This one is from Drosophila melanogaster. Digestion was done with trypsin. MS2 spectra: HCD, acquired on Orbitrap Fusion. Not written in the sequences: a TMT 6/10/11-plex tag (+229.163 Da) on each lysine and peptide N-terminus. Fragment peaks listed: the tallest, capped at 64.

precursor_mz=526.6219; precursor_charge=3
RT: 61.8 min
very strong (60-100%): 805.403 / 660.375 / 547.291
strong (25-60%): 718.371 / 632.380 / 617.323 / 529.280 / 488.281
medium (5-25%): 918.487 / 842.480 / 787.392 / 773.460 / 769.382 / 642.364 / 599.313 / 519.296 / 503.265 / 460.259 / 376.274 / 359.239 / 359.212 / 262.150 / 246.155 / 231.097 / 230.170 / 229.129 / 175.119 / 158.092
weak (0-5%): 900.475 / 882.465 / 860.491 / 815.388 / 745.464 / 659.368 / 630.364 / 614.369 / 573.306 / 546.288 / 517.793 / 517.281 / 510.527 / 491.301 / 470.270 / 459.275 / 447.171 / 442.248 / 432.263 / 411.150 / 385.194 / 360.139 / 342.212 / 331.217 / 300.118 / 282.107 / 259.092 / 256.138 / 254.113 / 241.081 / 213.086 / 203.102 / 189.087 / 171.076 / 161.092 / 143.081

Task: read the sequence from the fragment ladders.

With m/z 526.6219 and charge 3+, the precursor has a neutral mass of 1576.844 Da.

y-ion ladder, read starting at the C-terminus, from H2O plus a proton (19.018):
y1 175.119: +156.101 = R
y2 246.155: +71.036 = A
y3 359.239: +113.084 = L/I
y4 488.281: +129.042 = E
y5 617.323: +129.042 = E
y6 718.371: +101.048 = T
y7 805.403: +87.032 = S
y8 918.487: +113.084 = L/I
Taking the last y ion from MH+ leaves 659.36 = an open gap

b series (read from the N-terminus; start 1.007, a proton):
b1 359.212: +358.205 = E with the terminal +229.16
b2 460.259: +101.047 = T
b3 547.291: +87.032 = S
b4 660.375: +113.084 = L/I
b5 773.460: +113.085 = L/I
b6 860.491: +87.031 = S

Answer: the peptide is ETSLLSTEELAR, with calculated mass 1576.851 Da. Note that the steps do not separate L from I.

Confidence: high, 99%
Fragment assignments: 158.09 (y1-NH3), 161.09 (int TS-CO), 171.08 (int TS-H2O), 175.12 (y1), 189.09 (int TS), 203.10 (int TE-CO), 213.09 (int TE-H2O), 229.13 (y2-NH3), 230.17 (tag ion), 231.10 (int TE), 241.08 (int EE-H2O), 246.16 (y2), 259.09 (int EE), 331.22 (a1), 342.21 (y3-NH3), 359.21 (b1), 359.24 (y3), 360.14 (int TEE), 432.26 (a2), 442.25 (b2-H2O), 447.17 (int STEE), 460.26 (b2), 470.27 (y4-H2O), 488.28 (y4), 519.30 (a3), 529.28 (b3-H2O), 547.29 (b3), 599.31 (y5-H2O), 617.32 (y5), 632.38 (a4), 642.36 (b4-H2O), 660.38 (b4), 718.37 (y6), 745.46 (a5), 773.46 (b5), 787.39 (y7-H2O), 805.40 (y7), 842.48 (b6-H2O), 860.49 (b6), 900.48 (y8-H2O), 918.49 (y8)